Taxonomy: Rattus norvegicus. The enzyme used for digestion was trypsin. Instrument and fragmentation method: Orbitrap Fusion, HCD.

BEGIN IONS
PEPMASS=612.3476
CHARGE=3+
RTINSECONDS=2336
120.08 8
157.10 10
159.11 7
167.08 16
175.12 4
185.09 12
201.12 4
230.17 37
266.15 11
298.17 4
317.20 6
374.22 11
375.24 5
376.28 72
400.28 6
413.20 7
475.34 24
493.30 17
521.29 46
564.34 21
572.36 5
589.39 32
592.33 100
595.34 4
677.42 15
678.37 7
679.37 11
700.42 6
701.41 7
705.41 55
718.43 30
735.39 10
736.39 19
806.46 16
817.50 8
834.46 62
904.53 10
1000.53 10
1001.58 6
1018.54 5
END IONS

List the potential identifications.
[+229.1629]-SGFALEPSVENVK[+229.1629]
ID confidence: confident
Other possibilities: -

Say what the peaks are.
120.08 -> imm F | 157.10 -> internal PS-CO | 167.08 -> internal PS-H2O | 185.09 -> internal PS | 230.17 -> intact tag | 317.20 -> b1 | 374.22 -> b2 | 376.28 -> y1 | 413.20 -> internal EPSV | 475.34 -> y2 | 493.30 -> a3 | 521.29 -> b3 | 564.34 -> a4 | 572.36 -> y3-NH3 | 589.39 -> y3 | 592.33 -> b4 | 677.42 -> a5 | 700.42 -> y4-H2O | 701.41 -> y4-NH3 | 705.41 -> b5 | 718.43 -> y4 | 806.46 -> a6 | 817.50 -> y5 | 834.46 -> b6 | 904.53 -> y6 | 1000.53 -> b8-H2O | 1001.58 -> y7 | 1018.54 -> b8

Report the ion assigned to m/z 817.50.
Peak at m/z 817.50, assigned y5: the last 5 residues (VENVK), charge 1+.

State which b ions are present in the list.
b1, b2, b3, b4, b5, b6 and b8.